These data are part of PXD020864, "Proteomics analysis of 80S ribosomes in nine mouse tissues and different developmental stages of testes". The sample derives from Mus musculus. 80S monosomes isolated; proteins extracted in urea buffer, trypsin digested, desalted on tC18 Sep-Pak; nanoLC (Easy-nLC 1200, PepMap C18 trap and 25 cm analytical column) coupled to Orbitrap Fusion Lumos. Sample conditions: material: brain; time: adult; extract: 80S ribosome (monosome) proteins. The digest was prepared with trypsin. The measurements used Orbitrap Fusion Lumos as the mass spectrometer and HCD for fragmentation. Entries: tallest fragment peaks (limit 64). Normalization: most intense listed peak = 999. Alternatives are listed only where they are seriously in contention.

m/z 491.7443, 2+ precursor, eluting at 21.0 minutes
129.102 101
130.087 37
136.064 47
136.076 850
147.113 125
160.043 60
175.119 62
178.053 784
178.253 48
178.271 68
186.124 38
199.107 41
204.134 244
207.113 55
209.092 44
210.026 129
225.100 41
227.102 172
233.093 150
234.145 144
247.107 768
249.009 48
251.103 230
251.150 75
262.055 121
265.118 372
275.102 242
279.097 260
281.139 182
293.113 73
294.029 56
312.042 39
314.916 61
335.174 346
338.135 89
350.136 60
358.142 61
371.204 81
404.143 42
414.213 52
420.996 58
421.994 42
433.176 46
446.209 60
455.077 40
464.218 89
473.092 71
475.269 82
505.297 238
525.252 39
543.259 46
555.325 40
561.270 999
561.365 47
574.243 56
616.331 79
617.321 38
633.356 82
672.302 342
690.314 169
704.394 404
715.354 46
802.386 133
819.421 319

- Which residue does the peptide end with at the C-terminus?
  That is lysine (K).

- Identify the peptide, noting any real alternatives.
  1) YDAQGTLSK [0.99]

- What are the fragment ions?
  immonium Y = 136.076 | y7 = 704.394 | y8 = 819.421 | b2 = 279.097 | y5 = 505.297 | a2 = 251.103 | y2 = 234.145 | y1 = 147.113 | y1-H2O = 129.102 | y6 = 633.356 | y6-NH3 = 616.331 | b3 = 350.136 | y1-NH3 = 130.087

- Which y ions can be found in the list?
  y1, y2, y5, y6, y7 and y8.